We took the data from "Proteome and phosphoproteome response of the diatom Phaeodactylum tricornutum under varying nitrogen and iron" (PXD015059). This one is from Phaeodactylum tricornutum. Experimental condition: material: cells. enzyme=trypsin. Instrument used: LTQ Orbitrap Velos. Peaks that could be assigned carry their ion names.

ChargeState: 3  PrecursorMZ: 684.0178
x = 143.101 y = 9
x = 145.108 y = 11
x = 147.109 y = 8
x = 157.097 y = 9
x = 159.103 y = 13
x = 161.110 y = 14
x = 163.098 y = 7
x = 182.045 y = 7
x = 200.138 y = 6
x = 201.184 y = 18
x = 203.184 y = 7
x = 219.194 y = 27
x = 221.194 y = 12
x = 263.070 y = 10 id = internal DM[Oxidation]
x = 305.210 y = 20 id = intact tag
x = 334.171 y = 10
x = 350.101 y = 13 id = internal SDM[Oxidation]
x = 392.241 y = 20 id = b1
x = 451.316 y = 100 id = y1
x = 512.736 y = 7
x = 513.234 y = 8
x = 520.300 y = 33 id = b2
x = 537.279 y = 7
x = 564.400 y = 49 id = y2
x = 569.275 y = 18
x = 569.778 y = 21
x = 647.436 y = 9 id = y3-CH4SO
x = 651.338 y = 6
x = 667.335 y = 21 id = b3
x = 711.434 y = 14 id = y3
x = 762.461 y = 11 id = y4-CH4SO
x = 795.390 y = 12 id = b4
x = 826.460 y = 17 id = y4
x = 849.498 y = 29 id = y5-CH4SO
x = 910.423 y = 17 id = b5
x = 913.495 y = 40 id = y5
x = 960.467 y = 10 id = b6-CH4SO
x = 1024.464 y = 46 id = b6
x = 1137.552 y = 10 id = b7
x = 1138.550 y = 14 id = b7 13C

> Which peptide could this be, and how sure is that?
[iTRAQ8plex]-SQM[Oxidation]QDNISDM[Oxidation]LK[iTRAQ8plex] - firm, 99%

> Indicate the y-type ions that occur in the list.
y1, y2, y3, y4 and y5.

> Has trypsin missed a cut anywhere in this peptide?
None present.

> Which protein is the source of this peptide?
V-SNARE coiled-coil homology domain-containing protein (PTTT1_LOCUS37370, A0A8J9X618), residues 81 to 92.